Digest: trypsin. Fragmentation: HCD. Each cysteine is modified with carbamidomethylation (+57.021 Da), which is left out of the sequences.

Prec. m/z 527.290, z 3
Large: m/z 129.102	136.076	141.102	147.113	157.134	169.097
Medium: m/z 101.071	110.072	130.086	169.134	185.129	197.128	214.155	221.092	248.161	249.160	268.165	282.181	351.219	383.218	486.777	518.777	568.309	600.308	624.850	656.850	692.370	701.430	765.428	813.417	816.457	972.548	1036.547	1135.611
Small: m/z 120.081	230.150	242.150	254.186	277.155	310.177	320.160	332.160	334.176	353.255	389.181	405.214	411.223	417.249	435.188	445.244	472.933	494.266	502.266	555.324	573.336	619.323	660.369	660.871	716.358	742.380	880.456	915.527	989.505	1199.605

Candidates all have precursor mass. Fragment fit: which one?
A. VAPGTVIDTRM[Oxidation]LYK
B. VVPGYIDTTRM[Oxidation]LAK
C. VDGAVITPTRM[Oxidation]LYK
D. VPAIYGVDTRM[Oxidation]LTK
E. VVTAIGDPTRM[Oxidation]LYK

D, sequence VPAIYGVDTRM[Oxidation]LTK. b and y ion matches: 4 for A, 1 for B, 3 for C, 13 for D and 2 for E.

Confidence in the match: 99%
Peak labels: 147.113 [y1], 248.161 [y2], 765.428 [y6], 383.218 [y6++], 880.456 [y7], 1036.547 [y9], 518.777 [y9++], 1199.605 [y10], 600.308 [y10++], 656.850 [y11++], 692.370 [y12++], 494.266 [y13+++], 197.128 [b2], 268.165 [b3], 129.102 [y1-H2O], 130.086 [y1-NH3], 230.150 [y2-H2O], 701.430 [y6-CH4SO], 351.219 [y6-CH4SO++], 816.457 [y7-CH4SO], 915.527 [y8-CH4SO], 972.548 [y9-CH4SO], 486.777 [y9-CH4SO++], 1135.611 [y10-CH4SO], 568.309 [y10-CH4SO++], 624.850 [y11-CH4SO++], 660.369 [y12-CH4SO++], 169.134 [a2], 282.181 [internal-PAI], 320.160 [internal-YGV], 334.176 [internal-IYG], 405.214 [internal-AIYG], 435.188 [internal-YGVD], 445.244 [internal-PAIY], 502.266 [internal-PAIYG], 136.076 [imm Y], 660.871 [y12-CH4SO++ isotope]